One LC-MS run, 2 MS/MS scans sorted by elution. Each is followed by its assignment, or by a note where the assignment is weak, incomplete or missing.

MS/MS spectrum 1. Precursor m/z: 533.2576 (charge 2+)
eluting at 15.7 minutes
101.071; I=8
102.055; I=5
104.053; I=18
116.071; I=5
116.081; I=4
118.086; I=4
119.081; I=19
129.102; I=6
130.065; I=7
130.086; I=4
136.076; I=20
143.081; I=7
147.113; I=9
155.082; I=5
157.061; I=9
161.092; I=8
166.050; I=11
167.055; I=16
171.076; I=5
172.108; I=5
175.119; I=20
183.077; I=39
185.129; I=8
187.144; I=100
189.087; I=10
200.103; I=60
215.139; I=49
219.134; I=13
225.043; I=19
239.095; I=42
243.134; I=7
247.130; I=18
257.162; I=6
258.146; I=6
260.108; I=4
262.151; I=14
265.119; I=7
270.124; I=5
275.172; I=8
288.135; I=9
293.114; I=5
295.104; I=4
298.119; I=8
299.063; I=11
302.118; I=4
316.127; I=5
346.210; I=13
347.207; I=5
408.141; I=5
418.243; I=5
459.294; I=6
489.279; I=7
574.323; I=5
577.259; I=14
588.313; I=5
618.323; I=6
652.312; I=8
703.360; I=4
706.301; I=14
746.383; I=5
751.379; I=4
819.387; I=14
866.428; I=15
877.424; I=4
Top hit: not identified
A peptide near this m/z would explain some peaks: AQYEDIAQK (2+), giving y1 (147.11), b2 (200.10), y2 (275.17), y3 (346.21), y4 (459.29), y5 (574.32), y6 (703.36), y7 (866.43)

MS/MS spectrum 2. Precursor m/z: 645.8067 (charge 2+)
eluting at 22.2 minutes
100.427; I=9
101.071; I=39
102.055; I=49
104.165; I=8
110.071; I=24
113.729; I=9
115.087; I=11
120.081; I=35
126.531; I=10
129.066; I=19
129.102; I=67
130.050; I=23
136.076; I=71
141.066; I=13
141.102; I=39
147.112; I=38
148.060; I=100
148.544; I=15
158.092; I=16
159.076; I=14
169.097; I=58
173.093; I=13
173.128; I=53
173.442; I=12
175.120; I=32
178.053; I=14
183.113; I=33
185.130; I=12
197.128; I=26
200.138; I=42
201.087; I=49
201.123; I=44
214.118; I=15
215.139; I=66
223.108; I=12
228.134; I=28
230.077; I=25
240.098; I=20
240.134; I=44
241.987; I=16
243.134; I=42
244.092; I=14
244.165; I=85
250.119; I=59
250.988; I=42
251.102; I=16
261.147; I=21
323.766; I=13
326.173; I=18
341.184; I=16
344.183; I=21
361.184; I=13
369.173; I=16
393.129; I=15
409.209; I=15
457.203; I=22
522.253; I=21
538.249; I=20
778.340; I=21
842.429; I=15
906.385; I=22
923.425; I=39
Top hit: unidentified

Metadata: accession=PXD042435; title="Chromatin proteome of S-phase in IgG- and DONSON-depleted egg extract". organism=Xenopus laevis. Experimental condition: material: egg extract replicating chromatin; fraction: band 06. Peptides were produced with trypsin as the protease. MS used: Orbitrap Fusion Lumos.